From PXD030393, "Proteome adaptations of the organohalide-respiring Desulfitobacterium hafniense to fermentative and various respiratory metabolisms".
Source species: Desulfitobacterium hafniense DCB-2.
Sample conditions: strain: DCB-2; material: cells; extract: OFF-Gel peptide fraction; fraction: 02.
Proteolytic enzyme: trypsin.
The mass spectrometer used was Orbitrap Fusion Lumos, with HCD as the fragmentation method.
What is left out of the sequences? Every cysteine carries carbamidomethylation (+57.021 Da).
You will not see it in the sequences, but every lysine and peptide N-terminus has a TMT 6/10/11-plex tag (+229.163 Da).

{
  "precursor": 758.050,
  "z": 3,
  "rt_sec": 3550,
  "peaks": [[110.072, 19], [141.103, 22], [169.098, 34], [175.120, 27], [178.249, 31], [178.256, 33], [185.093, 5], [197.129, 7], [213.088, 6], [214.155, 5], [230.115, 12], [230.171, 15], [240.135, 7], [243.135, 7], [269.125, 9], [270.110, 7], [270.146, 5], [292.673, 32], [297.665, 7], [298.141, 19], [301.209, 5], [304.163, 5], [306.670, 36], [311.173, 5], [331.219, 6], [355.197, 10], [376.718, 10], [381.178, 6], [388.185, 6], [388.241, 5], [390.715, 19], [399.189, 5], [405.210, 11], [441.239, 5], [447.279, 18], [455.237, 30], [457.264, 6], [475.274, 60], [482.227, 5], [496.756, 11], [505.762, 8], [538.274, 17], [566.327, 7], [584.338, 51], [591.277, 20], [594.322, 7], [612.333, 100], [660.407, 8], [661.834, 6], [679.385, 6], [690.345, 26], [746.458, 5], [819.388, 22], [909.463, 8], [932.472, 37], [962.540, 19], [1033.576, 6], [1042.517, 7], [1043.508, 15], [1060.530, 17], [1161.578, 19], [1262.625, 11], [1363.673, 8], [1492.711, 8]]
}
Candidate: TGSHPAETTTQLEVGETER - 99%
Monoisotopic mass: 2271.1182 Da
Explained intensity: 75%
Bonds covered: 17 of 18
Source protein: Putative cell wall binding repeat 2-containing protein (Dhaf_2312, B8FTA9)
Residues: 461-479
Cleavage: one end was not made by the enzyme
Order not shown by the fragments: G15-E16
Assigned peaks: 110.072 immonium H, 141.103 int PA-CO, 169.098 int PA, 175.120 y1+, 230.115 int TQ, 230.171 cleaved tag, 243.135 int LE, 297.665 b4-H2O++, 298.141 int PAE, 304.163 y2+, 306.670 b4++, 331.219 b1+, 355.197 b5++, 388.185 y3-NH3+, 388.241 b2+, 390.715 b6++, 399.189 int PAET, 405.210 y3+, 447.279 a3+, 455.237 b7++, 457.264 b3-H2O+, 475.274 b3+, 496.756 b8-H2O++, 505.762 b8++, 584.338 a4+, 591.277 y5+, 594.322 b4-H2O+, 612.333 b4+, 661.834 b11-H2O++, 690.345 y6+, 819.388 y7+, 909.463 b7+, 932.472 y8+, 1042.517 y9-H2O+, 1043.508 y9-NH3+, 1060.530 y9+, 1161.578 y10+, 1262.625 y11+, 1363.673 y12+, 1492.711 y13+